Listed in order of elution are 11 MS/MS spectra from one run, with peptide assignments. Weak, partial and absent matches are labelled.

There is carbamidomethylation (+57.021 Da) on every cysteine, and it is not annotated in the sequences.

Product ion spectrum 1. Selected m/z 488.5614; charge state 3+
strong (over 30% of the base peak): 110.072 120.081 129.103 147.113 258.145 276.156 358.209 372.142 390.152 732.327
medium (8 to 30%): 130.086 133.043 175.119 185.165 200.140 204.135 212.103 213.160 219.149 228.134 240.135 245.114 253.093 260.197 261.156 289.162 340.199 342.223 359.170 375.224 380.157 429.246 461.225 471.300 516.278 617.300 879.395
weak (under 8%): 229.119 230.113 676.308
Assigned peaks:
m/z 147.113: y1
m/z 204.135: y2
m/z 261.156: y3
m/z 358.209: y4
m/z 429.246: y5
m/z 516.278: y6
m/z 676.308: y7
m/z 253.093: b2
m/z 390.152: b3
m/z 245.114: b4++
m/z 359.170: b6++
m/z 129.103: y1-H2O
m/z 130.086: y1-NH3
m/z 340.199: y4-H2O
m/z 372.142: b3-H2O
m/z 185.165: internal VL-CO
m/z 212.103: internal PGG
m/z 213.160: internal VL
m/z 229.119: internal LD
m/z 110.072: imm. H
m/z 133.043: imm. C(cam)
Candidates: {"HDHVLDACSAPGGK": 0.99}

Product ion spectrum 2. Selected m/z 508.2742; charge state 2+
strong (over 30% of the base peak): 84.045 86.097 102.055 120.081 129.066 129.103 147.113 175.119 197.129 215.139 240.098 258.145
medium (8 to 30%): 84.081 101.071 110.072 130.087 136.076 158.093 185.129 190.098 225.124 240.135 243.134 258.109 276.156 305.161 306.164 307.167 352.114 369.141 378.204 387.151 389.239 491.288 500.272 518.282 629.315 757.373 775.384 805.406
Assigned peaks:
m/z 147.113: y1
m/z 805.406: y8
m/z 129.103: y1-H2O
m/z 130.087: y1-NH3
m/z 258.145: y2-NH3
m/z 84.045: imm. E-H2O
m/z 84.081: imm. K-NH3
m/z 86.097: imm. L/I
m/z 101.071: imm. Q
m/z 102.055: imm. E
Candidates: {"LPSEISGGQK": 0.60}

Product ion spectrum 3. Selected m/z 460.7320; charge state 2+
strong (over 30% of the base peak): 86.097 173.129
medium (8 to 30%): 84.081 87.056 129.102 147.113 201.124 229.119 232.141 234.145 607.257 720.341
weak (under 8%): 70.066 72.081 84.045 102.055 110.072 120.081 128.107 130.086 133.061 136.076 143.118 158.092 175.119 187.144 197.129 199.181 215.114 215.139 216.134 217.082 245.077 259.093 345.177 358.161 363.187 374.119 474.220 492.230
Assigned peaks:
m/z 147.113: y1
m/z 234.145: y2
m/z 363.187: y3
m/z 492.230: y4
m/z 607.257: y5
m/z 720.341: y6
m/z 201.124: b2
m/z 129.102: y1-H2O
m/z 130.086: y1-NH3
m/z 216.134: y2-H2O
m/z 345.177: y3-H2O
m/z 474.220: y4-H2O
m/z 173.129: a2
m/z 217.082: internal ES
m/z 229.119: internal LD
m/z 245.077: internal DE
m/z 259.093: internal EE
m/z 358.161: internal LDE
m/z 374.119: internal DEE
m/z 84.045: imm. E-H2O
m/z 84.081: imm. K-NH3
m/z 86.097: imm. L/I
m/z 102.055: imm. E
Candidates: {"SLLDEESK": 0.99}

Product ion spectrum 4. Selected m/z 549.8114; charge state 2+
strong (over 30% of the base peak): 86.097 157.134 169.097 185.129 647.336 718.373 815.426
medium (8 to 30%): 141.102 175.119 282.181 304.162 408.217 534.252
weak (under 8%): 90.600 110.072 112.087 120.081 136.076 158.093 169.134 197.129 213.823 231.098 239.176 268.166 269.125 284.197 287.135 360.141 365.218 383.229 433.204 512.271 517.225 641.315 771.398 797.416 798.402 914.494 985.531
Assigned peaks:
m/z 175.119: y1
m/z 304.162: y2
m/z 433.204: y3
m/z 534.252: y4
m/z 647.336: y5
m/z 718.373: y6
m/z 815.426: y7
m/z 408.217: y7++
m/z 914.494: y8
m/z 985.531: y9
m/z 185.129: b2
m/z 284.197: b3
m/z 158.093: y1-NH3
m/z 287.135: y2-NH3
m/z 517.225: y4-NH3
m/z 797.416: y7-H2O
m/z 798.402: y7-NH3
m/z 157.134: a2
m/z 141.102: internal PA-CO
m/z 169.097: internal PA
m/z 169.134: internal VP-CO
m/z 197.129: internal VP
m/z 231.098: internal TE
m/z 268.166: internal AVP
m/z 282.181: internal PAL
m/z 360.141: internal TEE
m/z 383.229: internal PALT
m/z 512.271: internal PALTE
m/z 641.315: internal PALTEE
m/z 86.097: imm. L/I
m/z 112.087: imm. R-NH3
Candidates: {"IAVPALTEER": 0.99}

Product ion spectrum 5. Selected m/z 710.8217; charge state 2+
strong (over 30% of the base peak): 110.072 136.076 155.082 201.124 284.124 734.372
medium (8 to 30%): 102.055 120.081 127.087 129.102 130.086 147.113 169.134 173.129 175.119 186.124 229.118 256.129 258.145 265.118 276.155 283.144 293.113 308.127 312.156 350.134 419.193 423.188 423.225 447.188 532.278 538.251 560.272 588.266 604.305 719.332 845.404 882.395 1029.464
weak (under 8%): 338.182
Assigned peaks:
m/z 175.119: y1
m/z 604.305: y5
m/z 719.332: y6
m/z 882.395: y7
m/z 1029.464: y8
m/z 229.118: b2
m/z 201.124: a2
m/z 102.055: imm. E
m/z 120.081: imm. F
m/z 136.076: imm. Y
Candidates: {"DLYFYDNESVR": 0.99}

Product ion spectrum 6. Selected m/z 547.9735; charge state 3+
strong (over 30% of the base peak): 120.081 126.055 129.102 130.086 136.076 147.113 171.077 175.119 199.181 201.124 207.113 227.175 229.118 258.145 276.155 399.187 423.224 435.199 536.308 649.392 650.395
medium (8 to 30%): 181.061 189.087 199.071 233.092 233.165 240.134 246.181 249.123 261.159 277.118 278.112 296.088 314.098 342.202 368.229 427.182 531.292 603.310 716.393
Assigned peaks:
m/z 175.119: y1
m/z 603.310: y5
m/z 716.393: y6
m/z 258.145: b2
m/z 240.134: b2-H2O
Candidates: {"KEEIDVVILTTPER": 0.90}

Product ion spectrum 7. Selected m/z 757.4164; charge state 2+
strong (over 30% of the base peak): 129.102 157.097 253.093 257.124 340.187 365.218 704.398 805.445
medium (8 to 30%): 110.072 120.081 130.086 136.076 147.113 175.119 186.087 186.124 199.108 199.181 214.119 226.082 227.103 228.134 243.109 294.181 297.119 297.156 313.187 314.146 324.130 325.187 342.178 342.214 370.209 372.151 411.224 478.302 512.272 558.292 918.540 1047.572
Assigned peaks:
m/z 175.119: y1
m/z 214.119: b2
m/z 313.187: b3
m/z 186.124: a2
Candidates: {"NVVALVSGGNVDLTR": 0.45}

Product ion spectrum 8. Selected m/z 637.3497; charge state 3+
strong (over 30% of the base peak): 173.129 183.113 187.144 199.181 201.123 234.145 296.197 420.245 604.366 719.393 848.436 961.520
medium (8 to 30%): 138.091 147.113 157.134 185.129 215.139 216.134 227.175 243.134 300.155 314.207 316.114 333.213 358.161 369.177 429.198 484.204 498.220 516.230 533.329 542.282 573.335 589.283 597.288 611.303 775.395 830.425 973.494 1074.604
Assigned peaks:
m/z 573.335: y5
m/z 775.395: y7
m/z 973.494: y9
m/z 185.129: b2
m/z 157.134: a2
Candidates: {"AIIAANLGVNPTSDGEVIR": 0.60}

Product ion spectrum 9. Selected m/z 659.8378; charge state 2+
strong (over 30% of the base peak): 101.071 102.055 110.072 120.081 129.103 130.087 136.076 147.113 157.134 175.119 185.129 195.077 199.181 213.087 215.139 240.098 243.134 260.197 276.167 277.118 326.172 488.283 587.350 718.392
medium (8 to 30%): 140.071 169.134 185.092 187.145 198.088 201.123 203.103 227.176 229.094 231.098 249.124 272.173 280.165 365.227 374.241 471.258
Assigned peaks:
m/z 147.113: y1
m/z 260.197: y2
m/z 374.241: y3
m/z 488.283: y4
m/z 587.350: y5
m/z 718.392: y6
m/z 231.098: b2
m/z 129.103: y1-H2O
m/z 130.087: y1-NH3
m/z 471.258: y4-NH3
m/z 213.087: b2-H2O
m/z 326.172: b3-H2O
m/z 102.055: a1
m/z 203.103: a2
m/z 101.071: imm. Q
Candidates: {"ETLEQMVNNLK": 0.99}

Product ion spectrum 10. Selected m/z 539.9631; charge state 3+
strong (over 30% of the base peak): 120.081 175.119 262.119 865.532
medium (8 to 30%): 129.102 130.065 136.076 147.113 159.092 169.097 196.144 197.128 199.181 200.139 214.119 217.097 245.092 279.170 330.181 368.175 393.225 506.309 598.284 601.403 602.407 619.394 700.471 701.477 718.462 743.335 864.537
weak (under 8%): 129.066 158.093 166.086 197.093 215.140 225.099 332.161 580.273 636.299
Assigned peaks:
m/z 175.119: y1
m/z 393.225: y3
m/z 506.309: y4
m/z 619.394: y5
m/z 718.462: y6
m/z 865.532: y7
m/z 158.093: y1-NH3
m/z 598.284: b6-H2O
m/z 368.175: b7-H2O++
m/z 120.081: imm. F
Candidates: {"QLDTASHFVLIFAR": 0.90}

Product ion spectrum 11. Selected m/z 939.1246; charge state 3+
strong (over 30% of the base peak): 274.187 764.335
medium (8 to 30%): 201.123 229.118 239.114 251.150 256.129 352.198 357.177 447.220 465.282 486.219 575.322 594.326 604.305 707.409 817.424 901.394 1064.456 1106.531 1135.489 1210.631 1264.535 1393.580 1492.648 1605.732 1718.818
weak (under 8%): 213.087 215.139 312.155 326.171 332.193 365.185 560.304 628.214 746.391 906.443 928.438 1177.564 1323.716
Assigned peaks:
m/z 274.187: y2
m/z 604.305: y6
m/z 764.335: y7
m/z 901.394: y8
m/z 1064.456: y9
m/z 1135.489: y10
m/z 1264.535: y11
m/z 1393.580: y12
m/z 1492.648: y13
m/z 1605.732: y14
m/z 1718.818: y15
m/z 928.438: y16++
m/z 1210.631: b11
m/z 1323.716: b12
m/z 1106.531: b19++
m/z 256.129: b3-H2O
m/z 486.219: b5-H2O
m/z 201.123: internal VE-CO
m/z 215.139: internal TL
m/z 229.118: internal VE
m/z 239.114: internal TH
m/z 251.150: internal HL
m/z 352.198: internal LTH
m/z 465.282: internal LTHL
Candidates: {"SSVETLELTHLIVEEAYHCGASDVR": 0.99}

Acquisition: The sample comes from Staphylococcus aureus. Recorded for this sample: strain: SA191REV (sequence type 239); material: cells; medium: LB. Digestion was done with trypsin. Acquisition instrument: Q Exactive HF.